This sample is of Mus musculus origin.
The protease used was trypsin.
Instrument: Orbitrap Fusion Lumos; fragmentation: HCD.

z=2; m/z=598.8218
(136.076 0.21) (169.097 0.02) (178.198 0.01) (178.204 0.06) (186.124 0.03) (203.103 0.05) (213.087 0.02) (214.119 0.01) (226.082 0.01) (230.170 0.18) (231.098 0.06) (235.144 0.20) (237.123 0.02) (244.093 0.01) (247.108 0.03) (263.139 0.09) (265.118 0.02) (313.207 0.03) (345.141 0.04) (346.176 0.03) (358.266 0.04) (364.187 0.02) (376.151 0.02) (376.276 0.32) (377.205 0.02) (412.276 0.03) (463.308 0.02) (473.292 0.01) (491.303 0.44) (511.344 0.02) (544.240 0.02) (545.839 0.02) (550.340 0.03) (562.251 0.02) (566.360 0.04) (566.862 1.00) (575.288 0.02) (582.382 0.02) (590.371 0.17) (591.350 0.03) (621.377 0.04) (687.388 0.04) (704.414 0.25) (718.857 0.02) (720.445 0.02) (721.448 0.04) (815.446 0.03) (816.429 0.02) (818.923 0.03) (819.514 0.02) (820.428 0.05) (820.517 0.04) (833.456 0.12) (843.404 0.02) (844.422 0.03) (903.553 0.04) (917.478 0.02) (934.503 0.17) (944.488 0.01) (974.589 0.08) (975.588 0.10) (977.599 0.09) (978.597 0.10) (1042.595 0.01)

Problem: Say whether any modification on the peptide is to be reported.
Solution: Yes, it is modified: a TMT 6/10/11-plex tag on K8.

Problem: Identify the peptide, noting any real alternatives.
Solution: VYTENVDK(tmt) 0.99

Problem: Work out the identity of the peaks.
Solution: 136.076 (Imm-Y); 186.124 (internal NV-CO); 203.103 (internal TE-CO); 213.087 (internal TE-H2O); 214.119 (internal NV); 226.082 (internal EN-H2O); 230.170 (whole tag); 231.098 (internal TE); 235.144 (a2); 237.123 (internal YT-CO); 244.093 (internal EN); 247.108 (internal YT-H2O); 263.139 (b2); 265.118 (internal YT); 345.141 (internal TEN); 346.176 (b3-H2O); 358.266 (y1-H2O); 364.187 (b3); 376.276 (y1); 473.292 (y2-H2O); 491.303 (y2); 590.371 (y3); 687.388 (y4-NH3); 704.414 (y4); 815.446 (y5-H2O); 816.429 (y5-NH3); 833.456 (y5); 917.478 (y6-NH3); 934.503 (y6)

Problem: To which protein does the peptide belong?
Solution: Extended synaptotagmin-2 (Esyt2, Q3TZZ7), residues 178 to 185.

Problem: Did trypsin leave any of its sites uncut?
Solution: Zero missed sites.

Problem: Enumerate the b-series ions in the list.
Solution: b2 and b3.

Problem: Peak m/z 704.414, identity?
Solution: The signal at m/z 704.414 corresponds to y4, namely the last 4 residues (NVDK), charge 1+.